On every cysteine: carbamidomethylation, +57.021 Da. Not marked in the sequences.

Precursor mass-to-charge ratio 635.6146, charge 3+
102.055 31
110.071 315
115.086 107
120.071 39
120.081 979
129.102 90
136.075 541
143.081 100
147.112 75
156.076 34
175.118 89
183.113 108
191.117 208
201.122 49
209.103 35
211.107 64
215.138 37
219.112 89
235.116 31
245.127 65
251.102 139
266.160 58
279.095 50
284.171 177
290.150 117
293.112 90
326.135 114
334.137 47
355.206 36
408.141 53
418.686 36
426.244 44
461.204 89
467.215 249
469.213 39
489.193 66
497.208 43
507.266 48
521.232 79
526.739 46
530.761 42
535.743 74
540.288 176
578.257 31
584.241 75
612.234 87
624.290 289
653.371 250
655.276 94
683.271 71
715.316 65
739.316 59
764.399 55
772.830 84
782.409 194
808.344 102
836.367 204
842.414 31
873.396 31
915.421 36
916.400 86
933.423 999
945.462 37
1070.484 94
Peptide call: AAFADSSGQHPPDACAFR
Match probability: 0.99
Next best: -
Elemental formula: C81H117N25O27S; Theoretical neutral mass: 1903.8271 Da; Mass error: -2.7 ppm; Share of listed intensity explained: 57%; Bond coverage: 10 of 17; Precursor neutral mass: 1903.822 Da; Residues whose order the peaks leave open: S6-Q9, A14-F17
Fragment ions: y1 at 175.118; y5 at 624.290; y6 at 739.316; y7 at 836.367; y7^2 at 418.686; y8 at 933.423; y8^2 at 467.215; y9 at 1070.484; y9^2 at 535.743; y13^2 at 715.316; y14^2 at 772.830; y15^2 at 808.344; b2 at 143.081; b3 at 290.150; y8-H2O at 915.421; y8-NH3 at 916.400; y9-H2O^2 at 526.739; a2 at 115.086; internal-AF-CO at 191.117; internal-AF at 219.112; internal-HP at 235.116; internal-FAD at 334.137; immonium H at 110.071; immonium F at 120.081

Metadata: The sample: run type: standard. Fragmentation technique: HCD. Sample: chemically synthesised peptides.